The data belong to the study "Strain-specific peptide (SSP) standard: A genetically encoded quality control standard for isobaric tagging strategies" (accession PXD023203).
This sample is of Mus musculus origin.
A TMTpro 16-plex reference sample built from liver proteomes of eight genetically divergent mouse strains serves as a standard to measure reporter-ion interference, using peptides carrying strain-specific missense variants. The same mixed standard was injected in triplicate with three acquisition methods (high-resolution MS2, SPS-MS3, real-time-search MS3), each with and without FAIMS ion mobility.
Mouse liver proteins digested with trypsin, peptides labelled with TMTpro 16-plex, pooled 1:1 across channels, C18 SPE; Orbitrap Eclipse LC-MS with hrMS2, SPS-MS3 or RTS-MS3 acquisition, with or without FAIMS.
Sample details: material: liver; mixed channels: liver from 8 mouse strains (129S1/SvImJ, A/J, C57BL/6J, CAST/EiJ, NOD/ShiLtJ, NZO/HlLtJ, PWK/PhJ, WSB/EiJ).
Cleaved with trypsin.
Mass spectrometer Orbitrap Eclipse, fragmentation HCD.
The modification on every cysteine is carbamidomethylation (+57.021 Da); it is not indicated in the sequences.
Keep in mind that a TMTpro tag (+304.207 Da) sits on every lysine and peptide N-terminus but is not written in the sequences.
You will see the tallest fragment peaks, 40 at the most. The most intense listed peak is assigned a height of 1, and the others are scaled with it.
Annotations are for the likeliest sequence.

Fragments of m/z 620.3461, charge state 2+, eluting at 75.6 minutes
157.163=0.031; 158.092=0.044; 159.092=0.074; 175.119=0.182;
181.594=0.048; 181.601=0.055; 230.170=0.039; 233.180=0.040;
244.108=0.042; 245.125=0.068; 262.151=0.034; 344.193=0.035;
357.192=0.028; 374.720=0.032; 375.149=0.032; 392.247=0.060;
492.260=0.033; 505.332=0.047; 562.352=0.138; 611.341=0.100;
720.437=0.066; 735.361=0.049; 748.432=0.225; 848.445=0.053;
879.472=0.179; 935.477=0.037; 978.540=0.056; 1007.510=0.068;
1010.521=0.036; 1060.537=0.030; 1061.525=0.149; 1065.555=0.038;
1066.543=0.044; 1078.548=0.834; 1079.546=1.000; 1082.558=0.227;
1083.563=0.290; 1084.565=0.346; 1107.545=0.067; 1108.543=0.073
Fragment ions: y1-NH3 = 158.092 | immonium W = 159.092 | y1 = 175.119 | y2-NH3 = 245.125 | y2 = 262.151 | y3-NH3 = 344.193 | internal LGW = 357.192 | internal GWM = 375.149 | b1 = 392.247 | y4 = 492.260 | b2 = 505.332 | b3 = 562.352 | precursor-H2O^2 = 611.341 | a4 = 720.437 | y6 = 735.361 | b4 = 748.432 | y7 = 848.445 | b5 = 879.472 | b6 = 978.540
Rank 1: SLGWMVSR
Chance of being right: 0.99
Formula: C49[13C]7H91N13[15N]2O14S | Intensity explained: 30% | Backbone bonds with an ion: 7 of 7 | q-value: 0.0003 | Protein: Galectin-3-binding protein (Lgals3bp, Q07797) | Position in protein: 105-112 | Taxon: Mus musculus